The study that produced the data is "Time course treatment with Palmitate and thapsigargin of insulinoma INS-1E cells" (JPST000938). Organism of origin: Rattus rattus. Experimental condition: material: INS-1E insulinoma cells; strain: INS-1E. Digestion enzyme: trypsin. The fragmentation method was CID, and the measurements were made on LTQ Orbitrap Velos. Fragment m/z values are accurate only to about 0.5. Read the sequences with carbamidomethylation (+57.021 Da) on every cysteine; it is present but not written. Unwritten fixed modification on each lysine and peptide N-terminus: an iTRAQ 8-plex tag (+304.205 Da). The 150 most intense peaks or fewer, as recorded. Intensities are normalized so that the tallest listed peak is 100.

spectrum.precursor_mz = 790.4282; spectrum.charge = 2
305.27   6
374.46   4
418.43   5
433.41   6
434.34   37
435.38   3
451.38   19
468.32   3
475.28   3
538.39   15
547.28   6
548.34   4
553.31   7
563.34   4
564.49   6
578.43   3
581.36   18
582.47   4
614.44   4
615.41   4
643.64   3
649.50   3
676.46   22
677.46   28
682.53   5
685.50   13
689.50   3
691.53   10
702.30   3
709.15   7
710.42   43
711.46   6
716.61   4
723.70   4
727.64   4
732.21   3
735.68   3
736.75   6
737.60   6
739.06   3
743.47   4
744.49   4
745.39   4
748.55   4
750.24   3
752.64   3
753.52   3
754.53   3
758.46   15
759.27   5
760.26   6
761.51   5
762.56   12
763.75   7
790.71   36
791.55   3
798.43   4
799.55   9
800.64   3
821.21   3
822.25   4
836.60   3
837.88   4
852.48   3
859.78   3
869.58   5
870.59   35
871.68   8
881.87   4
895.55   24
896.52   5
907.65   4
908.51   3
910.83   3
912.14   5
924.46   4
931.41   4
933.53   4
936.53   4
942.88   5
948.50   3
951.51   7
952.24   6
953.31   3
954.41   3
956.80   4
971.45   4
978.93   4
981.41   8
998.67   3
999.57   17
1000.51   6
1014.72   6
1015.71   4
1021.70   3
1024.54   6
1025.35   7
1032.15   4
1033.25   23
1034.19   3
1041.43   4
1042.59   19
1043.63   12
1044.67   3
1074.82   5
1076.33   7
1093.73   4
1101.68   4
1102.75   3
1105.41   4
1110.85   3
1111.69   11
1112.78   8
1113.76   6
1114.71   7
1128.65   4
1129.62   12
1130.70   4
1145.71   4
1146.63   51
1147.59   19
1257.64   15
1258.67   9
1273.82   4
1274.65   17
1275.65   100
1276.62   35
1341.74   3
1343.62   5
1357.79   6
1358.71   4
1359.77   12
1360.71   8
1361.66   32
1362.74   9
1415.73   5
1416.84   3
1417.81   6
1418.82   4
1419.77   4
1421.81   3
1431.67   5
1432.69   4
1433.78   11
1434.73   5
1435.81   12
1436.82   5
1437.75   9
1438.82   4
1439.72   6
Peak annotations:
ion	m/z
y(7)	1146.63
b(3)	710.42
b(1)	434.34
y(5)	870.59
b(5)	895.55
b(6)	1042.59
y(1)	451.38
y(7) isotope	1147.59
b(2)	581.36
y(6)	999.57
y(2)	538.39
y(3)	685.50
b(7)	1129.62
b(6) isotope	1043.63
b(7)-H2O	1111.69
y(4)	799.55
b(7)-H2O isotope	1112.78
y(5) isotope	871.68
y(1)-H2O	433.41
b(6)-H2O	1024.54
b(3) isotope	711.46
y(6) isotope	1000.51
b(5) isotope	896.52
a(3)	682.53
y(7)-H2O	1128.65
b(2)-H2O	563.34
b(2) isotope	582.47
b(7) isotope	1130.70
b(1) isotope	435.38
y(4) isotope	800.64
Candidates:
- EFEANFSK (confident)
Chemical formula: C58[13C]14H110N16[15N]2O21; Error: -5.4 ppm; Bonds covered: 7 of 7; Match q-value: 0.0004; Source protein: Transcription termination factor 2, mitochondrial (Mterf2, Q5XIE2); Position in protein: 358-365